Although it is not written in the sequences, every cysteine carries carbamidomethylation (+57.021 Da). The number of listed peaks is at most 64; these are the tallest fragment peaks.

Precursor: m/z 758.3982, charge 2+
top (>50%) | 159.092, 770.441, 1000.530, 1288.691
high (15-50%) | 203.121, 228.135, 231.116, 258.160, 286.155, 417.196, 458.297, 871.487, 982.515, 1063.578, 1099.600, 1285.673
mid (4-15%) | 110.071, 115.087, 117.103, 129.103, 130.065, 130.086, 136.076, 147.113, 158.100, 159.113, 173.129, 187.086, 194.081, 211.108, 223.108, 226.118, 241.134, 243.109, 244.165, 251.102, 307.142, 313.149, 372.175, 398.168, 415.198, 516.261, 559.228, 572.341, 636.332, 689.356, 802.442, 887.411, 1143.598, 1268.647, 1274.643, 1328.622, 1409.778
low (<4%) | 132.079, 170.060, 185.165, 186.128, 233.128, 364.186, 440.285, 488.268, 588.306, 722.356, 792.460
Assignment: MVWVETPTNPTLK - secure
Elemental formula: C69H110N16O20S; Explained intensity: 64%; Cleavages seen: 8 of 12; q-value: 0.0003; Protein's organism: Nematostella vectensis; Observed mass: 1514.782 Da; Order not shown by the fragments: M1-V2, P7-T8, P10-L12
Fragment matches:
129.103,y1-18
130.086,y1-17
147.113,y1
159.092,W immonium
203.121,a2
231.116,b2
258.160,VW-28 internal
286.155,VW internal
313.149,PTN internal
415.198,WVE internal
417.196,b3
440.285,y4-18
458.297,y4
488.268,a4
516.261,b4
572.341,y5
770.441,y7
871.487,y8
982.515,y9-18
1000.530,y9
1099.600,y10
1268.647,y11-17
1285.673,y11

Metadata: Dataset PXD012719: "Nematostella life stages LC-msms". Sample from Nematostella vectensis. Digest: trypsin. Source instrument: Q Exactive. Charge deconvolution was applied to those fragments whose charge was readable.